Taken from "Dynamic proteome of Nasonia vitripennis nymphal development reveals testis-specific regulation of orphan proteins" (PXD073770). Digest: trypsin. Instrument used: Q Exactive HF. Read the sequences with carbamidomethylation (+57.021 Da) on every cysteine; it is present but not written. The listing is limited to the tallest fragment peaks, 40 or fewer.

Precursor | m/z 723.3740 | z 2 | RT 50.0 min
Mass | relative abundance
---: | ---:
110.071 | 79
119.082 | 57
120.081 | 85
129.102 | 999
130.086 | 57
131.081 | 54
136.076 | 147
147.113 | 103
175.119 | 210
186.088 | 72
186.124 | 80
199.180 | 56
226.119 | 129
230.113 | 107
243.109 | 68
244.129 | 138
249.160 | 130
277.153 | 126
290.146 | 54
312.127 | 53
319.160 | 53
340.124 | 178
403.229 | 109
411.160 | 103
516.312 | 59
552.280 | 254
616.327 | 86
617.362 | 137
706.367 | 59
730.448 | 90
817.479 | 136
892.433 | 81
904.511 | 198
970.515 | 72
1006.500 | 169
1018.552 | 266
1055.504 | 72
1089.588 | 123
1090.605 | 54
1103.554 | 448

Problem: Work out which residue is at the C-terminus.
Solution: Residue: arginine (R).

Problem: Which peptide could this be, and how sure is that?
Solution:
* GGAGNANSSLTILDR: 99%

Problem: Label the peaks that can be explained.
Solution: y9 1018.552 | y1 175.119 | y8 904.511 | b5-NH3 340.124 | y5 617.362 | y7 817.479 | y10 1089.588 | y3 403.229 | b6-NH3 411.160 | y6 730.448 | b3 186.088 | b4 243.109 | y4 516.312 | y2 290.146